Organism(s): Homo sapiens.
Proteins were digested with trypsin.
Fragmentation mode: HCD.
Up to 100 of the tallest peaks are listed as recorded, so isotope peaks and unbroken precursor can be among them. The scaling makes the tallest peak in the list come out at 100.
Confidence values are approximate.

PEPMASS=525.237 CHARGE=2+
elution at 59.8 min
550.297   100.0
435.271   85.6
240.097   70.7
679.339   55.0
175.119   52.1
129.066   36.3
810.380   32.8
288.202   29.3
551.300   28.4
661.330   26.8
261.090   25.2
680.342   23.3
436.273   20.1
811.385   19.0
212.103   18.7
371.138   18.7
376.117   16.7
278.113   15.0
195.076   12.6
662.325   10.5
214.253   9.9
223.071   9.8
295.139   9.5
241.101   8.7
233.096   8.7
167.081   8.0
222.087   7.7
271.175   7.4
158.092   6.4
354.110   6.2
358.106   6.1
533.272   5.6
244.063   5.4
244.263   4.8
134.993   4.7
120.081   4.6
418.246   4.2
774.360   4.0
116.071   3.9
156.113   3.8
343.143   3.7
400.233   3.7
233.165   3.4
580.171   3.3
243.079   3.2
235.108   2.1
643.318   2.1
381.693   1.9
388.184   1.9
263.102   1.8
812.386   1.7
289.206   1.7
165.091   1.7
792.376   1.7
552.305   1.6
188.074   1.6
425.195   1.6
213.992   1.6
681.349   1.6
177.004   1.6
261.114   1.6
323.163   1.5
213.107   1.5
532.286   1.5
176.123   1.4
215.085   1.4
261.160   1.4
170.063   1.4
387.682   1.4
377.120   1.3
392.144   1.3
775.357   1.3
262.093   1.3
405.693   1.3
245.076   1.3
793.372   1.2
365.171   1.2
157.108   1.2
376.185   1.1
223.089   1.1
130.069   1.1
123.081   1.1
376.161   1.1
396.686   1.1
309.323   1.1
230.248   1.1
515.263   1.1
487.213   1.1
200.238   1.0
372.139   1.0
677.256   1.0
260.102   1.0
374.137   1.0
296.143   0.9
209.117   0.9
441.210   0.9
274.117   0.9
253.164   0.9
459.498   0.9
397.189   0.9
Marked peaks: 175.119 -> y_1 +R, 288.202 -> y_2 +L, 435.271 -> y_3 +F, 550.297 -> y_4 +D, 679.339 -> y_5 +E, 810.380 -> y_6 +M, 405.693 -> y_6²⁺, 240.097 -> b_2 +[Gln->pyro-Glu]-QQ, 371.138 -> b_3 +M, 157.108 -> y_1-H2O, 158.092 -> y_1-NH3, 271.175 -> y_2-NH3, 418.246 -> y_3-NH3, 532.286 -> y_4-H2O, 533.272 -> y_4-NH3, 661.330 -> y_5-H2O, 792.376 -> y_6-H2O, 396.686 -> y_6-H2O²⁺, 222.087 -> b_2-H2O, 223.071 -> b_2-NH3, 354.110 -> b_3-NH3, 212.103 -> a_2, 343.143 -> a_3, 233.096 -> int. ME-CO, 233.165 -> int. FL-CO, 235.108 -> int. DF-CO, 243.079 -> int. ME-H2O, 245.076 -> int. ED, 261.090 -> int. ME, 261.160 -> int. FL, 263.102 -> int. DF, 358.106 -> int. MED-H2O, 374.137 -> int. EDF-H2O, 376.117 -> int. MED, 376.185 -> int. DFL, 392.144 -> int. EDF, 120.081 -> imm. F, 176.123 -> y_1 isotope, 213.107 -> a_2 isotope, 223.089 -> b_2-H2O isotope, 241.101 -> b_2 isotope, 262.093 -> int. ME isotope, 289.206 -> y_2 isotope, 372.139 -> b_3 isotope, 377.120 -> int. MED isotope, 397.189 -> y_6-H2O²⁺ isotope, 436.273 -> y_3 isotope, 551.300 -> y_4 isotope, 552.305 -> y_4 2nd isotope, 680.342 -> y_5 isotope, 681.349 -> y_5 2nd isotope, 811.385 -> y_6 isotope, 812.386 -> y_6 2nd isotope
Assignment: [Gln->pyro-Glu]-QQMEDFLR
Confidence in the match: 0.99
Mods: cyclisation to pyroglutamate on the N-terminus; Chemical formula: C45H68N12O15S; Theoretical neutral mass: 1048.4648 Da; Bonds covered: 6 of 7; From protein: Putative ankyrin repeat domain-containing protein 26-like protein (ANKRD26P1, Q6NSI1); Protein positions: 195-202; Protein's organism: Homo sapiens; Measured neutral mass: 1048.459 Da